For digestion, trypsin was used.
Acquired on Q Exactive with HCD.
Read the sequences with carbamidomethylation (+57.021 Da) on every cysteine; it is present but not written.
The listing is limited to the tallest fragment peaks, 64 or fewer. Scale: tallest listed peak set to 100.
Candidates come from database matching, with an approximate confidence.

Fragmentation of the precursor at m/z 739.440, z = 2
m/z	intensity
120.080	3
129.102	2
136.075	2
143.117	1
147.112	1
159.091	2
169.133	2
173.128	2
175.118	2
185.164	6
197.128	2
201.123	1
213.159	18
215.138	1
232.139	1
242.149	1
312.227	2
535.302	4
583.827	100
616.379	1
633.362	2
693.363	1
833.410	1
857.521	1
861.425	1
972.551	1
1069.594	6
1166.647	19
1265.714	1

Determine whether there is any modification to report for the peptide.
The answer is no.

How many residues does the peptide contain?
A total of 14 residues.

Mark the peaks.
169.133 int(VP-28); 173.128 int(LS-28); 175.118 y1; 185.164 a2; 197.128 int(VP); 201.123 int(LS); 213.159 b2; 232.139 y2; 242.149 int(QL); 312.227 b3; 535.302 y10^2; 583.827 y11^2; 616.379 y6; 633.362 y12^2; 857.521 y8; 972.551 y9; 1069.594 y10; 1166.647 y11; 1265.714 y12

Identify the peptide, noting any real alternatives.
- VLVPPDQLSLAIGR - 99%

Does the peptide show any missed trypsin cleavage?
No missed sites.

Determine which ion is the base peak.
m/z 583.827 is due to y11^2, that is, the last 11 residues (PPDQLSLAIGR), charge 2+.

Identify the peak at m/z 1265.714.
m/z 1265.714, ion y12, the last 12 residues (VPPDQLSLAIGR), charge 1+.

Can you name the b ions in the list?
b2 and b3.